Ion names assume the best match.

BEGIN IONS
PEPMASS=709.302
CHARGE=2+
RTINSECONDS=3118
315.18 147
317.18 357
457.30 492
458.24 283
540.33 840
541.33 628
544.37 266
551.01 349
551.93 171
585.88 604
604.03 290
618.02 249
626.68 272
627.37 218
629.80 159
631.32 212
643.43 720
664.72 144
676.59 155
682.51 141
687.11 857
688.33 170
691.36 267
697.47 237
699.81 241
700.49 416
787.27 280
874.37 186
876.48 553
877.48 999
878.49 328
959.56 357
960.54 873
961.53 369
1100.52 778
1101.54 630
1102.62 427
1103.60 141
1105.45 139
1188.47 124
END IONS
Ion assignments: 787.27 y6+ | 874.37 y7+ | 1188.47 y10+ | 544.37 b5+ | 631.32 b6+ | 1105.45 b10+ | 700.49 prec-H2O++
Proposed peptide: TQKADSPM[+15.9949]DDFF
Probability correct: 90%
Elemental formula: C61H88N14O23S; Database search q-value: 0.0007; Protein match: Complement factor I (CFI, P05156); Species: Homo sapiens; Measured neutral mass: 1416.589 Da; Order taken from the database: T1-Q2, K3-D5, P7-D10

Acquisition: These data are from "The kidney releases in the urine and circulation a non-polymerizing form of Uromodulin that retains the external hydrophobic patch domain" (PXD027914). The sample material stems from Homo sapiens. For digestion, chymotrypsin was used. Fragmentation type: CID. The fragment scans are low resolution (about ±0.5 m/z).